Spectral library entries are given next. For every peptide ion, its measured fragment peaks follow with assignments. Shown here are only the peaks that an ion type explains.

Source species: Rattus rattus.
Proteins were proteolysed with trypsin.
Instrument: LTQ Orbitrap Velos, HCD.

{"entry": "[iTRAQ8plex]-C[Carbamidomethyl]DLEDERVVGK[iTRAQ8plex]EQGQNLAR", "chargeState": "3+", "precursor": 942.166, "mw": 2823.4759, "peak_list": [[112.087, 121, "immonium R-NH3"], [157.107, 102, "y1-H2O"], [158.093, 191, "y1-NH3"], [175.119, 999, "y1"], [246.156, 141, "y2"], [305.210, 104, "intact tag"], [359.241, 94, "y3"], [437.248, 74, "a1"], [456.251, 124, "y4-NH3"], [465.240, 179, "b1"], [473.280, 124, "y4"], [580.267, 709, "b2"], [658.365, 220, "y6"], [665.353, 47, "a3"], [693.361, 108, "b3"], [702.903, 85, "y10++"], [752.454, 44, "y11++"], [786.425, 308, "y7"], [792.951, 50, "y12-H2O++"], [822.403, 96, "b4"], [871.510, 56, "y13-NH3++"], [880.012, 116, "y13++"], [897.451, 107, "y8-H2O"], [915.470, 172, "y8"], [935.546, 88, "y14-H2O++"], [936.028, 194, "y14-NH3++"], [937.421, 276, "b5"], [944.537, 529, "y14++"], [993.531, 51, "y15-NH3++"], [1123.120, 163, "y17++"]]}
Confidence in the match: almost certain, 99%

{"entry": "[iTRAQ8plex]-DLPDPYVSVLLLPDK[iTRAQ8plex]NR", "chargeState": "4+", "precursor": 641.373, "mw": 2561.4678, "peak_list": [[136.076, 252, "immonium Y"], [159.113, 115, "internal-VS-CO"], [169.096, 18, "internal-VS-H2O"], [175.119, 95, "y1"], [185.092, 30, "internal-PD-CO"], [185.166, 36, "internal-VL-CO"], [187.107, 199, "internal-VS"], [199.180, 159, "internal-LL-CO"], [213.087, 200, "internal-PD"], [213.159, 58, "internal-VL"], [227.175, 153, "internal-LL"], [233.128, 295, "internal-PY-CO"], [261.123, 160, "internal-PY"], [268.166, 88, "internal-VSV-H2O"], [282.181, 40, "internal-SVL-H2O"], [286.171, 22, "internal-VSV"], [289.163, 26, "y2"], [300.192, 252, "internal-SVL"], [305.209, 31, "intact tag"], [310.139, 30, "internal-PDP"], [326.244, 38, "internal-VLL"], [360.191, 34, "internal-PYV"], [361.232, 163, "y3++"], [413.276, 76, "internal-SVLL"], [420.236, 615, "b1"], [447.228, 29, "internal-PYVS"], [458.762, 22, "y5-NH3++"], [467.272, 414, "y5++"], [505.325, 82, "a2"], [515.304, 22, "b2-H2O"], [523.814, 203, "y6++"], [533.320, 564, "b2"], [580.357, 132, "y7++"], [630.378, 22, "b3"], [636.900, 162, "y8++"], [637.400, 188, "y8++ isotope"], [686.428, 50, "y9++"], [704.437, 22, "y3-NH3"], [721.458, 151, "y3"], [727.394, 56, "b4-H2O"], [729.949, 72, "y10++"], [745.399, 999, "b4"], [759.424, 20, "internal-PDK[iTRAQ8plex]N"], [779.481, 33, "y11++"], [836.485, 23, "y4"], [842.453, 173, "b5"], [915.527, 25, "y5-H2O"], [916.513, 66, "y5-NH3"], [933.537, 664, "y5"], [977.523, 70, "a6"], [1005.518, 213, "b6"], [1046.624, 188, "y6"], [1159.704, 91, "y7"], [1173.606, 86, "b8-H2O"], [1272.774, 27, "y8"]]}
Confidence in the match: almost certain, 99%

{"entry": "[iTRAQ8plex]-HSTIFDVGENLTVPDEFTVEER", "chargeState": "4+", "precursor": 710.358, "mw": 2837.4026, "peak_list": [[102.055, 116, "immonium E"], [175.119, 206, "y1"], [185.092, 68, "internal-PD-CO"], [187.071, 62, "internal-GE"], [213.087, 171, "internal-PD"], [301.114, 97, "internal-GEN"], [304.161, 172, "y2"], [305.213, 69, "intact tag"], [306.673, 126, "b3-H2O++"], [315.676, 112, "b3++"], [342.130, 219, "internal-PDE"], [363.213, 76, "b4-H2O++"], [372.222, 105, "b4++"], [433.203, 68, "y3"], [442.268, 115, "b1"], [445.752, 115, "b5++"], [503.267, 941, "b6++"], [532.278, 77, "y4"], [552.257, 112, "y9-H2O++"], [552.804, 324, "b7++"], [561.258, 285, "y9++"], [581.313, 319, "b8++"], [581.813, 338, "b8++ isotope"], [615.315, 70, "y5-H2O"], [630.354, 67, "b3"], [633.320, 124, "y5"], [645.834, 350, "b9++"], [646.334, 461, "b9++ isotope"], [693.848, 61, "b10-H2O++"], [702.855, 423, "b10++"], [703.355, 440, "b10++ isotope"], [743.425, 119, "b4"], [744.441, 71, "b4 isotope"], [759.401, 80, "b11++"], [762.371, 72, "y6-H2O"], [780.391, 178, "y6"], [800.917, 228, "b12-H2O++"], [801.422, 389, "b12-H2O++ isotope"], [890.494, 81, "b5"], [909.432, 249, "y7"], [1005.529, 228, "b6"], [1024.466, 103, "y8"], [1025.474, 127, "y8 isotope"], [1103.500, 160, "y9-H2O"], [1121.510, 999, "y9"]]}
Confidence in the match: almost certain, 99%

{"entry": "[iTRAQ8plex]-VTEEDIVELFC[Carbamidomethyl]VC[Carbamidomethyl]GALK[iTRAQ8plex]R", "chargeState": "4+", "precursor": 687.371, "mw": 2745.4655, "peak_list": [[102.055, 156, "immonium E"], [133.043, 76, "immonium C(cam)"], [175.119, 124, "y1"], [305.210, 141, "intact tag"], [342.204, 41, "internal-IVE"], [404.279, 382, "b1"], [421.188, 35, "internal-LFC[Carbamidomethyl]"], [424.783, 55, "y5++"], [475.167, 67, "internal-TEED"], [487.314, 63, "b2-H2O"], [504.798, 194, "y6++"], [505.333, 85, "b2"], [554.335, 171, "y7++"], [707.882, 371, "y9++"], [763.408, 90, "b4"], [764.425, 168, "y10++"], [819.940, 31, "y11-H2O++"], [820.426, 32, "y11-NH3++"], [828.948, 192, "y11++"], [848.561, 85, "y5"], [878.437, 999, "b5"], [991.525, 409, "b6"], [1008.591, 188, "y6"], [1090.591, 84, "b7"], [1219.628, 87, "b8"], [1267.693, 36, "y8"]]}
Confidence in the match: almost certain, 99%

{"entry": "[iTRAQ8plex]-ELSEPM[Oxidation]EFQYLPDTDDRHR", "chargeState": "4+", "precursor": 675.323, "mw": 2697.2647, "peak_list": [[101.071, 77, "immonium Q"], [102.055, 206, "immonium E"], [136.076, 167, "immonium Y"], [175.119, 620, "y1"], [199.072, 105, "internal-SE-H2O"], [213.087, 114, "internal-PD"], [217.083, 47, "internal-SE"], [234.644, 163, "y3++"], [245.096, 416, "internal-PM[Oxidation]"], [276.135, 248, "internal-FQ"], [277.085, 105, "internal-M[Oxidation]E"], [292.156, 307, "y4++"], [294.165, 53, "y2-H2O"], [305.209, 61, "intact tag"], [312.179, 210, "y2"], [374.139, 238, "internal-EPM[Oxidation]"], [387.169, 122, "internal-DDR"], [400.195, 440, "y6++"], [405.182, 67, "internal-EFQ"], [406.258, 61, "a1"], [429.162, 56, "internal-PDTD"], [434.253, 999, "b1"], [439.199, 95, "internal-FQY"], [451.253, 55, "y3-NH3"], [468.280, 250, "y3"], [488.215, 47, "internal-TDDR"], [497.231, 65, "y8-H2O++"], [497.724, 117, "y8-NH3++"], [506.235, 427, "y8++"], [519.343, 123, "a2"], [544.190, 82, "internal-PDTDD"], [547.337, 503, "b2"], [562.777, 148, "y9++"], [565.290, 52, "y4-H2O"], [583.307, 150, "y4"], [606.375, 68, "a3"], [616.359, 428, "b3-H2O"], [634.369, 349, "b3"], [644.309, 304, "y10++"], [699.335, 69, "y11-H2O++"], [699.828, 178, "y11-NH3++"], [708.338, 139, "y11++"], [735.417, 193, "a4"], [745.401, 238, "b4-H2O"], [763.413, 747, "b4"], [781.373, 54, "y6-H2O"], [781.872, 220, "y12++"], [782.371, 290, "y12++ isotope"], [799.381, 88, "y6"], [837.389, 86, "y13-H2O++"], [837.886, 120, "y13-NH3++"], [846.393, 150, "y13++"], [887.912, 95, "y14-CH4SO++"], [888.414, 154, "y14-CH4SO++ isotope"], [919.915, 43, "y14++"], [936.439, 133, "y15-CH4SO++"], [968.443, 63, "y15++"], [993.453, 92, "y8-H2O"], [994.433, 254, "y8-NH3"], [1011.457, 99, "y8"], [1107.514, 49, "y9-NH3"]]}
Confidence in the match: almost certain, 99%